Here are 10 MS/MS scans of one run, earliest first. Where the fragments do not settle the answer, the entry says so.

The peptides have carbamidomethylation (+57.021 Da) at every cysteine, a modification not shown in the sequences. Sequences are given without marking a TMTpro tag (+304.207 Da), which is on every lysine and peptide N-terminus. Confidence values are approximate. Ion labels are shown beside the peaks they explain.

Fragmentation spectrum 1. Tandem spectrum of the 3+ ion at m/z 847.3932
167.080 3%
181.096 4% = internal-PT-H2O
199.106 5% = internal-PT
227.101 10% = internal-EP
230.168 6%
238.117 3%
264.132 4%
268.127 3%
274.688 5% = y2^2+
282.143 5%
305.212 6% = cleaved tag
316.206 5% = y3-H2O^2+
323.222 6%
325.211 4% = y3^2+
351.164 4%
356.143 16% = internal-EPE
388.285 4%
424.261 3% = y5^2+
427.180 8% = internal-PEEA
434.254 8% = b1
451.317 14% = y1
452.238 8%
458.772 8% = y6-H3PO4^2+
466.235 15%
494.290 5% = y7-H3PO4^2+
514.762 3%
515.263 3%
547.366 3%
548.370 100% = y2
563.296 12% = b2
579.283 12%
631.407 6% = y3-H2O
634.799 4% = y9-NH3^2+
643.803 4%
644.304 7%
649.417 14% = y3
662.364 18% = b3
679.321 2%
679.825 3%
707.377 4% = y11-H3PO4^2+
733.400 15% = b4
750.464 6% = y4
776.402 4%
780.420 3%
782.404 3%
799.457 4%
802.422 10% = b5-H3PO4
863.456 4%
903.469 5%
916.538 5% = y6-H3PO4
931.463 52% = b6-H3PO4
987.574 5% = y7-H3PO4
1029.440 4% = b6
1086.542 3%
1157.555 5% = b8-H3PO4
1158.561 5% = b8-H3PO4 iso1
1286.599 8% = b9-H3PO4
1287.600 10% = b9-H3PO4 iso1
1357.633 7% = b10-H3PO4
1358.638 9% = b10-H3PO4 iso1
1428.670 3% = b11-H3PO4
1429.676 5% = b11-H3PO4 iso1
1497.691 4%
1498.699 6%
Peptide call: EEVAS[Phospho]EPEEAAS[Phospho]PTTPK (99%)
Precursor error: -2.0 ppm
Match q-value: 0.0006
Residues the ladder does not order: S5-E6, P7-S12

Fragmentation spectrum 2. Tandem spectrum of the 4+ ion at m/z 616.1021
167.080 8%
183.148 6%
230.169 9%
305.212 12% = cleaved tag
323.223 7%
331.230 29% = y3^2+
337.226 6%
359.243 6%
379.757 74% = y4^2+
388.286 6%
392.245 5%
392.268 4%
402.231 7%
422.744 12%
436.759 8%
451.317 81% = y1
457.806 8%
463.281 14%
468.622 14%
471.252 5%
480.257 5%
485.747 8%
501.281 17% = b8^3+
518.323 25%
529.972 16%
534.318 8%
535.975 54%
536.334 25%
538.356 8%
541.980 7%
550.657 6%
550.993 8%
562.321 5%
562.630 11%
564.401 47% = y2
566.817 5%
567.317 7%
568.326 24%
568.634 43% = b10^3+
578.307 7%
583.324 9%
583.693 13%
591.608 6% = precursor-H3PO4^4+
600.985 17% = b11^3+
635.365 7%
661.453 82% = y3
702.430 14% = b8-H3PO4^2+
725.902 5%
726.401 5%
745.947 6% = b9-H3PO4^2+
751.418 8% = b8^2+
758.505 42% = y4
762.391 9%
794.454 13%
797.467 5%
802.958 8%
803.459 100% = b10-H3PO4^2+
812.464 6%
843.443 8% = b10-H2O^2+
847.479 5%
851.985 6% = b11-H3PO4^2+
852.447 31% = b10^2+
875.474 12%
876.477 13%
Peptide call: RKLS[Phospho]VGGDSDPPLK (95%)
Precursor error: -5.3 ppm
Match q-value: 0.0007
Residues the ladder does not order: R1-D8, S9-D10

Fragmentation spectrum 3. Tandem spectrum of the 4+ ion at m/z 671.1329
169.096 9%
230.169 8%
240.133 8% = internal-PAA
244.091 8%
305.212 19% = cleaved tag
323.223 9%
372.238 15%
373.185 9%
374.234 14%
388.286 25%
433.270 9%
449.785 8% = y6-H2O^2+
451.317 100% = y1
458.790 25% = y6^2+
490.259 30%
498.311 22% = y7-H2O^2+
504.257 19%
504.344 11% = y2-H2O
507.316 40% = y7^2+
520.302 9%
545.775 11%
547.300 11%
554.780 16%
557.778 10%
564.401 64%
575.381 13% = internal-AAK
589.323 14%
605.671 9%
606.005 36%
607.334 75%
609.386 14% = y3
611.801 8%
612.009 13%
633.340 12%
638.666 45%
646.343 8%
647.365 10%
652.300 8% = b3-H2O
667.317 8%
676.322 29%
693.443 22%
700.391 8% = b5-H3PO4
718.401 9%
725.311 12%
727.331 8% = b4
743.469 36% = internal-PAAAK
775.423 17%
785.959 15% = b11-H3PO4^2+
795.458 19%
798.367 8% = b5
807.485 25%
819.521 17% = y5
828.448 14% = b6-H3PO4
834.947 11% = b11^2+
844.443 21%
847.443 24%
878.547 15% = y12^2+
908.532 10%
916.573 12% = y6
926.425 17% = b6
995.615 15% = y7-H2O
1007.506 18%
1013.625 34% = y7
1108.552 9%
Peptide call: S[Phospho]PTGAQPAAAKPPPLSAK (90%)
Precursor error: -4.1 ppm
Residues the ladder does not order: S1-G4, P7-K11, P14-L15, S16-A17

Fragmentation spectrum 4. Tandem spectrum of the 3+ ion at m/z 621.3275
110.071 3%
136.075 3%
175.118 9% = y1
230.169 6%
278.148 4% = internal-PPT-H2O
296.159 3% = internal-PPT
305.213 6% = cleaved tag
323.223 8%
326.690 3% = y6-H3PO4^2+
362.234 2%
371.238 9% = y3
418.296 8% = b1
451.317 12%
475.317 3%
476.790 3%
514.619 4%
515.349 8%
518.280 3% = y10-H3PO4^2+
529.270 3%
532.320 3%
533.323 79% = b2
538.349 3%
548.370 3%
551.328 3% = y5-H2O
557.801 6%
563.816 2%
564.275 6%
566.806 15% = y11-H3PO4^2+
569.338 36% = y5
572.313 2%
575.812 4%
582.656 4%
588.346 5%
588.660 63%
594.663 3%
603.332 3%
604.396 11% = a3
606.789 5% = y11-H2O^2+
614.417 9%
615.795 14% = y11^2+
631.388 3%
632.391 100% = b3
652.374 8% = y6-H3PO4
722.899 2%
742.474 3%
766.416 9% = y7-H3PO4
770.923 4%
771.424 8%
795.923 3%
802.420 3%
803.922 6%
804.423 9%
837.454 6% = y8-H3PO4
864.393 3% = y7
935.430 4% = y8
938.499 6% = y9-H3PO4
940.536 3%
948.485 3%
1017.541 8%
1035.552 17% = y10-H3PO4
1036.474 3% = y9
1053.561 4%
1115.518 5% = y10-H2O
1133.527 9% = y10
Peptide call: IDVPPTANT[Phospho]PTPVR (98%)
Precursor error: -3.5 ppm
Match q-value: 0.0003
Residues the ladder does not order: N8-T9, P10-T11, P12-V13

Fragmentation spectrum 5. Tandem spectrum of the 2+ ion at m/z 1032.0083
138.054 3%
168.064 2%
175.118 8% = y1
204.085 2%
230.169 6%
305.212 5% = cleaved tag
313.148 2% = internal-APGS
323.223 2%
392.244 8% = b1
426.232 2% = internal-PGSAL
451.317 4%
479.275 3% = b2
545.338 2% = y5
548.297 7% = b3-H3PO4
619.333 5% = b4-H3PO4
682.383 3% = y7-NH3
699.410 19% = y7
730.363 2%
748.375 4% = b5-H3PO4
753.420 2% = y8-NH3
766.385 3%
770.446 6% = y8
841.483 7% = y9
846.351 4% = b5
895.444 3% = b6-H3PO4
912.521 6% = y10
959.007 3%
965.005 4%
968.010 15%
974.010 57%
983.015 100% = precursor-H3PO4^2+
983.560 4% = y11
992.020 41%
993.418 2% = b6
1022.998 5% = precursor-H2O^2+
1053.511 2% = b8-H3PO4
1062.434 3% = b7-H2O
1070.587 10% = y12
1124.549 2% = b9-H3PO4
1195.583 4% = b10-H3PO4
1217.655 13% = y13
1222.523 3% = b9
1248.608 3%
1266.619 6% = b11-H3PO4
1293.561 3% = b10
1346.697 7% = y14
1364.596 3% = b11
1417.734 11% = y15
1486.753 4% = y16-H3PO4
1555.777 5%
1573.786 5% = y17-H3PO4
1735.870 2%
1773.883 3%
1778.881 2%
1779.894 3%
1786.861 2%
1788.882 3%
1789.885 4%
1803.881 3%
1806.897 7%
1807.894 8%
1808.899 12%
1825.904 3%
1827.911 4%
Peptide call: SSS[Phospho]AEFSAAAAPGSALVR (98%)
Precursor error: -1.8 ppm
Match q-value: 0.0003
Residues the ladder does not order: P12-G13, S14-V17

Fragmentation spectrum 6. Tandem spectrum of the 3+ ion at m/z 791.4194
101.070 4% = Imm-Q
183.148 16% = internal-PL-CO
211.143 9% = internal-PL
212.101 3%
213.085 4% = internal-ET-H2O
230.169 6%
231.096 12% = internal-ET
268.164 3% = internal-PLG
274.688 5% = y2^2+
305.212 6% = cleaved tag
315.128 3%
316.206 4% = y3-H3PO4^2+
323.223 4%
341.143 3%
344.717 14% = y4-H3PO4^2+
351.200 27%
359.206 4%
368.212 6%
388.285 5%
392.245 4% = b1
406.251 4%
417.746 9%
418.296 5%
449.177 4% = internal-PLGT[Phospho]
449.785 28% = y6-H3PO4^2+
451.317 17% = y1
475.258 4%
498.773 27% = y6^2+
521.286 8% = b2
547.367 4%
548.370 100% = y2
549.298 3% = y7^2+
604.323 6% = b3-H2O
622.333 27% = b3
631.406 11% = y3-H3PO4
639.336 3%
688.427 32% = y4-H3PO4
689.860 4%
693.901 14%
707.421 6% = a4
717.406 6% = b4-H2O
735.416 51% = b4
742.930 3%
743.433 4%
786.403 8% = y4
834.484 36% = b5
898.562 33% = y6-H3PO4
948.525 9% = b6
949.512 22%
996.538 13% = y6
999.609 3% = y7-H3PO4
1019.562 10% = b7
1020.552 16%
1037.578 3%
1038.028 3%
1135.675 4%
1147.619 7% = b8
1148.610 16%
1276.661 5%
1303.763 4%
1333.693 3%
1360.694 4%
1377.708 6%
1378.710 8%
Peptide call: SETLVNAQQTPLGT[Phospho]PK (90%)
Precursor error: -11.9 ppm
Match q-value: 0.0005
Residues the ladder does not order: P11-L12, G13-T14

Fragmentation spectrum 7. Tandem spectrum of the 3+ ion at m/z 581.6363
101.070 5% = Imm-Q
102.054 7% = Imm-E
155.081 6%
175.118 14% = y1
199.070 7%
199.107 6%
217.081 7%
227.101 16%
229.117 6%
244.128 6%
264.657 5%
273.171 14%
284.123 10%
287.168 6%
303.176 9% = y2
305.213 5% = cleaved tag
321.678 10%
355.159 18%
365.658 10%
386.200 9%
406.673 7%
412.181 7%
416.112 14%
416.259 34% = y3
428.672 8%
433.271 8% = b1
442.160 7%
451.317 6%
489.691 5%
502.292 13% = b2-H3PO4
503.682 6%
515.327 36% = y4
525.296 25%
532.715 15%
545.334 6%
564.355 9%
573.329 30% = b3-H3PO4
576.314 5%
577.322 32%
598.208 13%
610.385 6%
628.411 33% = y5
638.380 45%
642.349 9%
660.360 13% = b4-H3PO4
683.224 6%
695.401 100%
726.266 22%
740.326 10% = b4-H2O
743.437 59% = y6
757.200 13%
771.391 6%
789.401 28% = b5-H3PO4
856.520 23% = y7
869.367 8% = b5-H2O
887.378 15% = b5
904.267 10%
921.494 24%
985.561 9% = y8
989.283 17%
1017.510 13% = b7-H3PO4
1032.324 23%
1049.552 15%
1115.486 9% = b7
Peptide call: QS[Phospho]ASELDLVLQR (99%)
Precursor error: -3.8 ppm
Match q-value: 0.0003
Residues the ladder does not order: S2-S4

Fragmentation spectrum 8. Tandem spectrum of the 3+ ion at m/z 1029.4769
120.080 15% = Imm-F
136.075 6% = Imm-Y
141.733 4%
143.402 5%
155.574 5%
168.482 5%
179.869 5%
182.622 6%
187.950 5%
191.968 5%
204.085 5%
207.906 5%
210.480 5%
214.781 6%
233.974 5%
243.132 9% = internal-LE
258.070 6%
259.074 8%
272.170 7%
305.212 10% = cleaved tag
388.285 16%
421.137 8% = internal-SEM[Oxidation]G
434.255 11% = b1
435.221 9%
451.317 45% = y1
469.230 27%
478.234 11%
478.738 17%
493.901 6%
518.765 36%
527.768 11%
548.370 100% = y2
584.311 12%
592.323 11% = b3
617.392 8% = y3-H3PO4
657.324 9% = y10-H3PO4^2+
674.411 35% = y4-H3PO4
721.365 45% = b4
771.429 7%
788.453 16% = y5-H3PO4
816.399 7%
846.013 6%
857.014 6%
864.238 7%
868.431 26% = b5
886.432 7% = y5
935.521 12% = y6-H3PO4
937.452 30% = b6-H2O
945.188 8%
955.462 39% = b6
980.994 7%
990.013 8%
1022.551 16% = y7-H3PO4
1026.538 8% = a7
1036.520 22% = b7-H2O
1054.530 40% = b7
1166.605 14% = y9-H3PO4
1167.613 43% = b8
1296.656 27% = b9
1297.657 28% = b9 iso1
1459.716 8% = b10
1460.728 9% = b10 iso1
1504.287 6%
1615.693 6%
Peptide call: ESAEFSVLEYSEM[Oxidation]GSSFNGS[Phospho]PK (99%)
Precursor error: -1.2 ppm
Residues the ladder does not order: S2-A3, S11-F17, N18-S20

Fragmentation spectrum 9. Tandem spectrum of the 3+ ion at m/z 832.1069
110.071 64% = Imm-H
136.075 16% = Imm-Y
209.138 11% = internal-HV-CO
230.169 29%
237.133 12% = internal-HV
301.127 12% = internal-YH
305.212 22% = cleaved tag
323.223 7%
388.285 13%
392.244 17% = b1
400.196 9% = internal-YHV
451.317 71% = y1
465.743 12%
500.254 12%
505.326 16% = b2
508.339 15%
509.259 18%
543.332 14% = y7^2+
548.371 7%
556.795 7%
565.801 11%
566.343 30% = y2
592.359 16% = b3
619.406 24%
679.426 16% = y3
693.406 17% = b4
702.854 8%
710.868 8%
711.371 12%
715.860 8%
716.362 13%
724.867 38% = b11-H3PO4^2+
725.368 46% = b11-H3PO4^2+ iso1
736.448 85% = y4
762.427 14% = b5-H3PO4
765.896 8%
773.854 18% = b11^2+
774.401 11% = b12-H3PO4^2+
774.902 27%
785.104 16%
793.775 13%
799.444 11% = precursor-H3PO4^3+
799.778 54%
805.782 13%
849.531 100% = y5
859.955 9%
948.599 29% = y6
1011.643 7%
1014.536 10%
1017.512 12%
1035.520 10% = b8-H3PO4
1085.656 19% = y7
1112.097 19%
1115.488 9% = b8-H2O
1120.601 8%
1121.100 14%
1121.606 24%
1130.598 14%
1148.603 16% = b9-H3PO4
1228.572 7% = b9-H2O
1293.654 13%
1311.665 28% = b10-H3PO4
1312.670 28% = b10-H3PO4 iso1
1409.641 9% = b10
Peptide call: SLSTS[Phospho]GESLYHVLGLDK (90%)
Precursor error: -1.0 ppm
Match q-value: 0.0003
Residues the ladder does not order: S5-Y10

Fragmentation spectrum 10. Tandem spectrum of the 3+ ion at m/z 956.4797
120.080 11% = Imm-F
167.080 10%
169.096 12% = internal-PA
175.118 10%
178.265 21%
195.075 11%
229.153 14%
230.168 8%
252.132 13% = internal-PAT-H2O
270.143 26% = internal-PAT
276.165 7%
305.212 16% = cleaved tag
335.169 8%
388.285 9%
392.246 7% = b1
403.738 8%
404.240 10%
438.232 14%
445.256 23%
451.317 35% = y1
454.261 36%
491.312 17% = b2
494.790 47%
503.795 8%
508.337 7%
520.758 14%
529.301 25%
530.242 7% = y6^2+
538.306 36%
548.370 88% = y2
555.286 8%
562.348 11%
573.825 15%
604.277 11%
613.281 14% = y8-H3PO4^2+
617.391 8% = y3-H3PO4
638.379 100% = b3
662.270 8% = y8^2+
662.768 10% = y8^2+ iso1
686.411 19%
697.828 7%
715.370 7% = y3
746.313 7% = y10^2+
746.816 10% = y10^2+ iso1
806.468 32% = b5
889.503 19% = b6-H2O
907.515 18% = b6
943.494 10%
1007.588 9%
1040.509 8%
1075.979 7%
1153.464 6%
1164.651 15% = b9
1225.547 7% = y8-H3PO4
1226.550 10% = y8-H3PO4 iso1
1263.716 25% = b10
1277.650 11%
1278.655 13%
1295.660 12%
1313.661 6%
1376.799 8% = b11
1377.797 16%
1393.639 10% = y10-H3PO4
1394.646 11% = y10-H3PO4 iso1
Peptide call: SVFPATVSAVLPAPS[Phospho]PCSS[Phospho]PK (80%); alternatively SVFPATVSAVLPAPSPCS[Phospho]S[Phospho]PK (15%)

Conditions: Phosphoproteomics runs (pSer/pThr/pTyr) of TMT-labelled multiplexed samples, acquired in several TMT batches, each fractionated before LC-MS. Sample details: fraction: 6. Digested with trypsin. Tandem mass spectra were obtained by HCD.